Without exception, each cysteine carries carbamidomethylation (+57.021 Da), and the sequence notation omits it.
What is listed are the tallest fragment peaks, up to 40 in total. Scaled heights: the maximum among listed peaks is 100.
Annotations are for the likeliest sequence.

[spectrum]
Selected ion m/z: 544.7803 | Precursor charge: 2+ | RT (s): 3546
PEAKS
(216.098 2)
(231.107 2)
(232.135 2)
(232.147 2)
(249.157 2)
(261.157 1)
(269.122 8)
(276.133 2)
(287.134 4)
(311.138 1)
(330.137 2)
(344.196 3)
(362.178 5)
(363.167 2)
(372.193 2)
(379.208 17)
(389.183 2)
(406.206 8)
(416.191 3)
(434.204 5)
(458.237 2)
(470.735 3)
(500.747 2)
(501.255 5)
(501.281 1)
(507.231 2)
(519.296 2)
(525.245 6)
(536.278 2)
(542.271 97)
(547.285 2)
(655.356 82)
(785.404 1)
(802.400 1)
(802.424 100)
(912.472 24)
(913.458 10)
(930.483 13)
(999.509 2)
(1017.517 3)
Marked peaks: y(3) +FGR at 379.208 | y(4) +Y at 542.271 | y(5) +I at 655.356 | y(6) +F at 802.424 | y(7) +Q at 930.483 | y(8) +S at 1017.517 | b(3) +ASQ at 287.134 | b(4) +F at 434.204 | b(5) +I at 547.285 | y(3)-17 at 362.178 | y(4)-17 at 525.245 | y(6)-17 at 785.404 | y(7)-17 at 913.458 | y(8)-18 at 999.509 | y(8)-17^2+ at 500.747 | b(3)-18 at 269.122 | b(4)-18 at 416.191 | a(4) at 406.206 | a(5) at 519.296 | internal SQ at 216.098 | internal FI at 261.157 | internal QF at 276.133 | internal YF at 311.138 | internal SQF at 363.167
Possible identities:
  ASQFIYFGR 0.99
Mods: none
Calculated monoisotopic mass: 1087.5451 Da
Bonds covered: 6 of 8
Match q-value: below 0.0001
Protein: Uncharacterized protein (SAMN05444388_11023, A0A1M5SJM9)
Protein positions: 59-67
Species: Flavobacterium johnsoniae
Precursor neutral mass: 1087.546 Da

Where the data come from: Sample organism: Flavobacterium johnsoniae. Conditions of this sample: medium: CYE medium. Digestion: trypsin. The measurements were made on timsTOF Pro.